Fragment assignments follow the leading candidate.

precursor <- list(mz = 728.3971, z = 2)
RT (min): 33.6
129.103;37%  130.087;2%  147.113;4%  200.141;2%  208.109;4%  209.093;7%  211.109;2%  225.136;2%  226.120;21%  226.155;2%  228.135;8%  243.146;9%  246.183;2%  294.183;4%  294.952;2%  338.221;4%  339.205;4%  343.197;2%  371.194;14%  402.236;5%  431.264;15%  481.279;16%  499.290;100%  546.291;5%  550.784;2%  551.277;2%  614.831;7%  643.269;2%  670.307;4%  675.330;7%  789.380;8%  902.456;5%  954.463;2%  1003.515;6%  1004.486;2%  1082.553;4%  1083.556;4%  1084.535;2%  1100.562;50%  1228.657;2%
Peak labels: 129.103 -> y1-H2O, 130.087 -> y1-NH3, 147.113 -> y1, 200.141 -> a2, 211.109 -> b2-NH3, 228.135 -> b2, 246.183 -> y2, 338.221 -> b3-H2O, 339.205 -> b3-NH3, 343.197 -> y3-NH3, 431.264 -> y4, 546.291 -> y5, 550.784 -> y10^2, 614.831 -> y11^2, 670.307 -> int PTINED, 675.330 -> y6, 789.380 -> y7, 902.456 -> y8, 1003.515 -> y9, 1082.553 -> y10-H2O, 1083.556 -> y10-H2O M+1, 1100.562 -> y10, 1228.657 -> y11
Peptide call: INKPTINEDANVK (almost certain, 99%)
Monoisotopic mass: 1454.7729 Da | Precursor mass error: +4.6 ppm | Stretches of unproven order: I1-N2, A10-N11

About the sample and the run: Sampled organism(s): Homo sapiens. Dissociation method: HCD.